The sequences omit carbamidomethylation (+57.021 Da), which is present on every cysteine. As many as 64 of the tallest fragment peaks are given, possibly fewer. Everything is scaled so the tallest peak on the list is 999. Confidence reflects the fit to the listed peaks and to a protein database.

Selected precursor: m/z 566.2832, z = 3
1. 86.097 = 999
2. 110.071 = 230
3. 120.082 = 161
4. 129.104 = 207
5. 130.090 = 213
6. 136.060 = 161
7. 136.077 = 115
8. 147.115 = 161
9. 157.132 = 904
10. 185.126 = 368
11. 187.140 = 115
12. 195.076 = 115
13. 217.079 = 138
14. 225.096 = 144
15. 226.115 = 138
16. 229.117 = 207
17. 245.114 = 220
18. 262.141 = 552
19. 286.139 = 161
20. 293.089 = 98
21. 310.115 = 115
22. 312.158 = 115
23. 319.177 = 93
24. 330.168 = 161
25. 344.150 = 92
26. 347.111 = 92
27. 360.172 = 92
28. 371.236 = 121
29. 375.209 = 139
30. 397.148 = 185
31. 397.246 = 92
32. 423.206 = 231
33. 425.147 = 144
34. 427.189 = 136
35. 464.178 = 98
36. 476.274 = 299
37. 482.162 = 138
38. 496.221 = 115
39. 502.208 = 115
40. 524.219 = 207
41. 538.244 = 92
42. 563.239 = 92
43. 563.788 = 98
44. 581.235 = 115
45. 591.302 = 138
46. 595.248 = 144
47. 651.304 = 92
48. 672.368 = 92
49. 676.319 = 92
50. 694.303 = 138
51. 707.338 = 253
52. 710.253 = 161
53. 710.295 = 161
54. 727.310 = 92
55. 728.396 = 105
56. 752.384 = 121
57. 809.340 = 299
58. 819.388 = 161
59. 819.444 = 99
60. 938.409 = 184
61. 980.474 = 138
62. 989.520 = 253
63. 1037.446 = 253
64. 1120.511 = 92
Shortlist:
- AIVGDDHGLDIDTLDK (confidence 0.99)
Modifications: none
Monoisotopic mass: 1695.8315 Da
Mass error: -2.2 ppm
Matched intensity: 45%
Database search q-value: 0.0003
Protein: Glycine dehydrogenase (decarboxylating) (gcvP, A6TDR5)
Residues the ladder does not order: A1-I2, G4-D6, G8-I11, T13-L14
Fragment ions:
1. 86.097 = 999 <immonium L/I>
2. 110.071 = 230 <immonium H>
3. 120.082 = 161 <unassigned>
4. 129.104 = 207 <y1-H2O>
5. 130.090 = 213 <unassigned>
6. 136.060 = 161 <unassigned>
7. 136.077 = 115 <unassigned>
8. 147.115 = 161 <y1>
9. 157.132 = 904 <a2>
10. 185.126 = 368 <b2>
11. 187.140 = 115 <unassigned>
12. 195.076 = 115 <unassigned>
13. 217.079 = 138 <unassigned>
14. 225.096 = 144 <unassigned>
15. 226.115 = 138 <unassigned>
16. 229.117 = 207 <unassigned>
17. 245.114 = 220 <y2-NH3>
18. 262.141 = 552 <y2>
19. 286.139 = 161 <GLD internal>
20. 293.089 = 98 <unassigned>
21. 310.115 = 115 <DHG internal>
22. 312.158 = 115 <IDT-H2O internal>
23. 319.177 = 93 <unassigned>
24. 330.168 = 161 <IDT internal>
25. 344.150 = 92 <unassigned>
26. 347.111 = 92 <unassigned>
27. 360.172 = 92 <unassigned>
28. 371.236 = 121 <unassigned>
29. 375.209 = 139 <unassigned>
30. 397.148 = 185 <unassigned>
31. 397.246 = 92 <unassigned>
32. 423.206 = 231 <unassigned>
33. 425.147 = 144 <unassigned>
34. 427.189 = 136 <unassigned>
35. 464.178 = 98 <unassigned>
36. 476.274 = 299 <y4>
37. 482.162 = 138 <unassigned>
38. 496.221 = 115 <unassigned>
39. 502.208 = 115 <unassigned>
40. 524.219 = 207 <unassigned>
41. 538.244 = 92 <unassigned>
42. 563.239 = 92 <unassigned>
43. 563.788 = 98 <y10^2+>
44. 581.235 = 115 <unassigned>
45. 591.302 = 138 <y5>
46. 595.248 = 144 <unassigned>
47. 651.304 = 92 <unassigned>
48. 672.368 = 92 <unassigned>
49. 676.319 = 92 <unassigned>
50. 694.303 = 138 <unassigned>
51. 707.338 = 253 <y13^2+>
52. 710.253 = 161 <unassigned>
53. 710.295 = 161 <unassigned>
54. 727.310 = 92 <unassigned>
55. 728.396 = 105 <unassigned>
56. 752.384 = 121 <unassigned>
57. 809.340 = 299 <unassigned>
58. 819.388 = 161 <unassigned>
59. 819.444 = 99 <unassigned>
60. 938.409 = 184 <unassigned>
61. 980.474 = 138 <unassigned>
62. 989.520 = 253 <y9>
63. 1037.446 = 253 <unassigned>
64. 1120.511 = 92 <unassigned>

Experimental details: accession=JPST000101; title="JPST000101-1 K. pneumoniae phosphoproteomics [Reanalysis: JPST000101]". The biological material was derived from Klebsiella pneumoniae. Bacterial proteins digested, phosphopeptides enriched, analysed by LC-MS/MS on a TripleTOF 5600. Recorded for this sample: extract: phosphopeptide enrichment. Cleavage enzyme: trypsin. The mass spectrometer used for acquisition was TripleTOF 5600.